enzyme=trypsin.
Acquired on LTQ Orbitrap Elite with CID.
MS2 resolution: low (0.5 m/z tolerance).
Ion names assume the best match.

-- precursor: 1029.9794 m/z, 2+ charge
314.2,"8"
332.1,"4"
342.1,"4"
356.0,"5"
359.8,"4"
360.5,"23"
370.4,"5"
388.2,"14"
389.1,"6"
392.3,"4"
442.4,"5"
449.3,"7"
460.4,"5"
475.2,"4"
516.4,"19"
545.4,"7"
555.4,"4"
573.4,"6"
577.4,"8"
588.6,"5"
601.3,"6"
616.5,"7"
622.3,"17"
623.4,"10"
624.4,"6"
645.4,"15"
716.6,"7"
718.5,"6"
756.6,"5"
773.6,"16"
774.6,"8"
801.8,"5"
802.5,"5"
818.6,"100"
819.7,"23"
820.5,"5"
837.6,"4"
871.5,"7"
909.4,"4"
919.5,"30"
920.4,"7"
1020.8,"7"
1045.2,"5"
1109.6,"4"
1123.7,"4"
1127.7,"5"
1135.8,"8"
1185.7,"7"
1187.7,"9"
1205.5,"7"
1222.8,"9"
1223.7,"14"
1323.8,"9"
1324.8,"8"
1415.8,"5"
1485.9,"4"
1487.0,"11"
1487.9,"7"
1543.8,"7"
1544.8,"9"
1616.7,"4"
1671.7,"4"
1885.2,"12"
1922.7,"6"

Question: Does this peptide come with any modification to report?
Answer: No, there is none to report.

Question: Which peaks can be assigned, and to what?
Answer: 360.5: y3 | 622.3: y5 | 818.6: y7 | 919.5: y8 | 1020.8: y9 | 1135.8: y10 | 1222.8: y11 | 1323.8: y12 | 1487.0: y13 | 573.4: b5 | 837.6: b7 | 1885.2: b17 | 555.4: b5-H2O | 718.5: b6-H2O | 1123.7: b10-NH3 | 1223.7: b11-H2O | 545.4: a5 | 920.4: y8 M+1 | 1324.8: y12 M+1 | 1487.9: y13 M+1

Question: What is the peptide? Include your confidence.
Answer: IQTTEYTSDTTPVFDQGR (0.90)